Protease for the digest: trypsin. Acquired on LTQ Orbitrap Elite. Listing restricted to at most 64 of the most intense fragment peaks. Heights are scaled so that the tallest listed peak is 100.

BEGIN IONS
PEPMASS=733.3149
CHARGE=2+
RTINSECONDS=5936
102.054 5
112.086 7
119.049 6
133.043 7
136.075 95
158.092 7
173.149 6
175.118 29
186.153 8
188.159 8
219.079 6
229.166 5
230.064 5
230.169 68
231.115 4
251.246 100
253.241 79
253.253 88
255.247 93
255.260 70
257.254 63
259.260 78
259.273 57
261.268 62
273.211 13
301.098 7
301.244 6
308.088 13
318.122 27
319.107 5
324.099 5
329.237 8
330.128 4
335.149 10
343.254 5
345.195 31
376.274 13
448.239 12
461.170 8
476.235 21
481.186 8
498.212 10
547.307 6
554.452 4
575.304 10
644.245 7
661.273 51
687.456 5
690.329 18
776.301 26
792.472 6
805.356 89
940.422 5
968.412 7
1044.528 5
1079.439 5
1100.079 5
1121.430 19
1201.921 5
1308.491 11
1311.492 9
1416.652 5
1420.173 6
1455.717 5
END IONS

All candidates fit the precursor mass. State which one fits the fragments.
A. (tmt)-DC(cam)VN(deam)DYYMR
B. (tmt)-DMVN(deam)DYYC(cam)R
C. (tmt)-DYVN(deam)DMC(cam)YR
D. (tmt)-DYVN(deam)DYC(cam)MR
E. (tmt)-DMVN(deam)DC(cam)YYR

(tmt)-DMVN(deam)DYYC(cam)R (B). Compare the matched b and y ions: 3 for A, 12 for B, 5 for C, 3 for D and 9 for E.

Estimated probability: 99%
Identified fragments:
112.09 immonium R-NH3
133.04 immonium C(cam)
136.08 immonium Y
158.09 y1-NH3
175.12 y1
230.17 tag ion
318.12 y2-NH3
330.13 int VN(deam)D
335.15 y2
345.20 b1
448.24 a2
461.17 int MVN(deam)D
476.24 b2
481.19 y3-NH3
498.21 y3
547.31 a3
575.30 b3
644.25 y4-NH3
661.27 y4
690.33 b4
776.30 y5
805.36 b5
940.42 a6
968.41 b6
1121.43 y8